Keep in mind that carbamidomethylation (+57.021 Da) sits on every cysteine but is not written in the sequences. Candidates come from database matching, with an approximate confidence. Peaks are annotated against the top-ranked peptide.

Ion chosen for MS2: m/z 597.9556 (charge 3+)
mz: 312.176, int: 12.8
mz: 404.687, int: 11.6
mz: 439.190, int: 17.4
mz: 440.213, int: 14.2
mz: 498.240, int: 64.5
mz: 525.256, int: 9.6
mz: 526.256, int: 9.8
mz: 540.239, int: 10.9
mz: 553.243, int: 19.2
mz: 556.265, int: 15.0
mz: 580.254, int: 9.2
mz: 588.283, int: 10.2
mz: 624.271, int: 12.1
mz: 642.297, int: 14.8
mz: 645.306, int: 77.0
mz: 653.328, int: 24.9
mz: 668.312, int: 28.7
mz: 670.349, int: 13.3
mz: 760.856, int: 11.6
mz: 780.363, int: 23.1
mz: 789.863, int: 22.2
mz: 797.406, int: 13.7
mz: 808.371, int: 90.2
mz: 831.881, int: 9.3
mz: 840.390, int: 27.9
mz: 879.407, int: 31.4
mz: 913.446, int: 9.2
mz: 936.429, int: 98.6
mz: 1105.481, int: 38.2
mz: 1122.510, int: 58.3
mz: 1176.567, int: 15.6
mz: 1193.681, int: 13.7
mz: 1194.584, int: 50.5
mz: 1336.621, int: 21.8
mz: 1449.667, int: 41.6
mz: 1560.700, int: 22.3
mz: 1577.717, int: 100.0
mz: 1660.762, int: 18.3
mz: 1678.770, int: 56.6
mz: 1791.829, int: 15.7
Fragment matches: 1577.717 y15+, 936.429 y8+, 808.371 y6+, 645.306 y5+, 498.240 y4+, 1122.510 y9+, 1678.770 y16+, 1449.667 y13+, 1105.481 y9-NH3+, 879.407 y7+, 668.312 y12++, 653.328 b8-NH3+, 780.363 y15-H2O++, 1560.700 y15-NH3+, 553.243 y9-NH3++, 1660.762 y16-H2O+, 440.213 y7++, 670.349 b8+, 312.176 y2+, 404.687 y6++, 760.856 y14++, 913.446 b10+
Top hit: LTGANGGVWGAYFGEHR
Reliability: 0.99
Modifications: none
Share of listed intensity explained: 74%
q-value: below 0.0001
Precursor neutral mass: 1790.845 Da
Order not fixed by the main ion series: G6-V8, G14-E15, H16-R17

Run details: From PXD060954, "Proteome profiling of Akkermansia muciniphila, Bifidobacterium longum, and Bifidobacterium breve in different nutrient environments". The sample material stems from Akkermansia muciniphila ATCC BAA-835. Sample details: strain: ATCC BAA-835; treatment: monoculture; medium: BHI base medium; material: cell pellet; time: 24 h. The enzyme used for digestion was trypsin. Instrument | timsTOF Pro.